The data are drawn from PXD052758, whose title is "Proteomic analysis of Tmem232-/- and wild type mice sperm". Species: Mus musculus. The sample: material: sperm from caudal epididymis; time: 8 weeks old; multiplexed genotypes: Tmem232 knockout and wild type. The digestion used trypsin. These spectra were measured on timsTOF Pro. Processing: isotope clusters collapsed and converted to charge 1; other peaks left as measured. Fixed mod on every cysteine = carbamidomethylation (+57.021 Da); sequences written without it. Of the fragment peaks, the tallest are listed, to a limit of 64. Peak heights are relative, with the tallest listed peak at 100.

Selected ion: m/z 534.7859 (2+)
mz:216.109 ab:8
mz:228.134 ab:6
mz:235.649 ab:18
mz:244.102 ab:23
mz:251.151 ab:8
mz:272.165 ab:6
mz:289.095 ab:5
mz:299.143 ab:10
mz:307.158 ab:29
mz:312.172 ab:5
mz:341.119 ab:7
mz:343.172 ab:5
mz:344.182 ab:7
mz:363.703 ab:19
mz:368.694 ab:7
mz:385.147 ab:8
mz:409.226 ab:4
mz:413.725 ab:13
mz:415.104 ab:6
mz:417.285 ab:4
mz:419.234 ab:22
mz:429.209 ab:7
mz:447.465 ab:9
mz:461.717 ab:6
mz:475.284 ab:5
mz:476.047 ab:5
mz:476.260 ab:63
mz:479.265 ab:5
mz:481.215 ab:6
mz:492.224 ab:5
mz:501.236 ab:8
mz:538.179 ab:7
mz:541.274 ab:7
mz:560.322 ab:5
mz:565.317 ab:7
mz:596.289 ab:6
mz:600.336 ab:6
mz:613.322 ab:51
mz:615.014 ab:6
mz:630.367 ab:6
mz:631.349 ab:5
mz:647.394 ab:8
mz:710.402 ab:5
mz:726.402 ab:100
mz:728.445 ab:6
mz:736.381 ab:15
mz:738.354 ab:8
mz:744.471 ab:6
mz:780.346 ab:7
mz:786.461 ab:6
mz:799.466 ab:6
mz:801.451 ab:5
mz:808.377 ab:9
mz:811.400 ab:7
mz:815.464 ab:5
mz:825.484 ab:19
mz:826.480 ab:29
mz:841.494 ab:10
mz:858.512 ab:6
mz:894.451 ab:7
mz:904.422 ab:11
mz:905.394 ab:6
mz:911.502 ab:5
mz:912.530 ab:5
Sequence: GWVLHGFPR (prob. 0.99)
Modifications: none
Formula: C52H73N15O10
Theoretical neutral mass: 1067.5665 Da
Precursor mass error: -8.6 ppm
Bonds covered: 7 of 8
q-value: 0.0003
Protein's organism: Mus musculus
Residues whose order the peaks leave open: G1-W2
Ion assignments:
mz:216.109 ab:8 <a2>
mz:228.134 ab:6 <?>
mz:235.649 ab:18 <?>
mz:244.102 ab:23 <b2>
mz:251.151 ab:8 <?>
mz:272.165 ab:6 <y2>
mz:289.095 ab:5 <?>
mz:299.143 ab:10 <?>
mz:307.158 ab:29 <y5²⁺>
mz:312.172 ab:5 <?>
mz:341.119 ab:7 <?>
mz:343.172 ab:5 <b3>
mz:344.182 ab:7 <?>
mz:363.703 ab:19 <y6²⁺>
mz:368.694 ab:7 <?>
mz:385.147 ab:8 <?>
mz:409.226 ab:4 <?>
mz:413.725 ab:13 <?>
mz:415.104 ab:6 <?>
mz:417.285 ab:4 <?>
mz:419.234 ab:22 <y3>
mz:429.209 ab:7 <?>
mz:447.465 ab:9 <?>
mz:461.717 ab:6 <?>
mz:475.284 ab:5 <?>
mz:476.047 ab:5 <?>
mz:476.260 ab:63 <y4>
mz:479.265 ab:5 <?>
mz:481.215 ab:6 <?>
mz:492.224 ab:5 <?>
mz:501.236 ab:8 <?>
mz:538.179 ab:7 <?>
mz:541.274 ab:7 <?>
mz:560.322 ab:5 <?>
mz:565.317 ab:7 <?>
mz:596.289 ab:6 <y5-NH3>
mz:600.336 ab:6 <?>
mz:613.322 ab:51 <y5>
mz:615.014 ab:6 <?>
mz:630.367 ab:6 <?>
mz:631.349 ab:5 <?>
mz:647.394 ab:8 <?>
mz:710.402 ab:5 <?>
mz:726.402 ab:100 <y6>
mz:728.445 ab:6 <?>
mz:736.381 ab:15 <?>
mz:738.354 ab:8 <?>
mz:744.471 ab:6 <?>
mz:780.346 ab:7 <?>
mz:786.461 ab:6 <?>
mz:799.466 ab:6 <?>
mz:801.451 ab:5 <?>
mz:808.377 ab:9 <?>
mz:811.400 ab:7 <?>
mz:815.464 ab:5 <?>
mz:825.484 ab:19 <y7>
mz:826.480 ab:29 <?>
mz:841.494 ab:10 <?>
mz:858.512 ab:6 <?>
mz:894.451 ab:7 <b8>
mz:904.422 ab:11 <?>
mz:905.394 ab:6 <?>
mz:911.502 ab:5 <?>
mz:912.530 ab:5 <?>